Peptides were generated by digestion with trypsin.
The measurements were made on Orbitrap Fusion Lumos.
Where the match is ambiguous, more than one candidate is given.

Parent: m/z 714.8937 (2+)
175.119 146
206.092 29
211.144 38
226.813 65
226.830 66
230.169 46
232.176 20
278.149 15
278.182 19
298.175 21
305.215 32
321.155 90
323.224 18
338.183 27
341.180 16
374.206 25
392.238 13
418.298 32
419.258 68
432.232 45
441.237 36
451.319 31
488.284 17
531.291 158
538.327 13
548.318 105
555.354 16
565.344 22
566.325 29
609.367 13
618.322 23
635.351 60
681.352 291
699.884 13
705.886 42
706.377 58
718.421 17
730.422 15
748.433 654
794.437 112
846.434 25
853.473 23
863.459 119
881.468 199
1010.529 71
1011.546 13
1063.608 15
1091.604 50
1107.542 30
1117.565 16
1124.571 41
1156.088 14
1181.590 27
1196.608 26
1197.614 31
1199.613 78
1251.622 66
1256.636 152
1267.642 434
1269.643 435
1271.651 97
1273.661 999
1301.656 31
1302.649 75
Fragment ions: y1 +R = 175.12 | y2 +Y = 338.18 | y4 +PL = 548.32 | y5 +S = 635.35 | y6 +L = 748.43 | y7 +D = 863.46 | y7++ = 432.23 | y8 +F = 1010.53 | b1 +[+304.2071]-N = 419.26 | b2 +F = 566.33 | b3 +D = 681.35 | b4 +L = 794.44 | b5 +S = 881.47 | b7 +PL = 1091.60 | y2-NH3 = 321.16 | y4-NH3 = 531.29 | y5-NH3 = 618.32 | y6-H2O = 730.42 | y7-NH3 = 846.43 | a2 = 538.33 | a5 = 853.47 | a7 = 1063.61 | parent-H2O++ = 705.89 | parent-NH3++ = 706.38 | internal PL = 211.14 | internal LSP = 298.18 | internal PLY = 374.21 | tag ion = 305.22
Ranked matches:
1. [+304.2071]-NFDLSPLYR | 0.99
Modified residues: a TMTpro tag on the N-terminus
Formula: C60[13C]7H102N14[15N]2O18
Observed mass: 1427.773 Da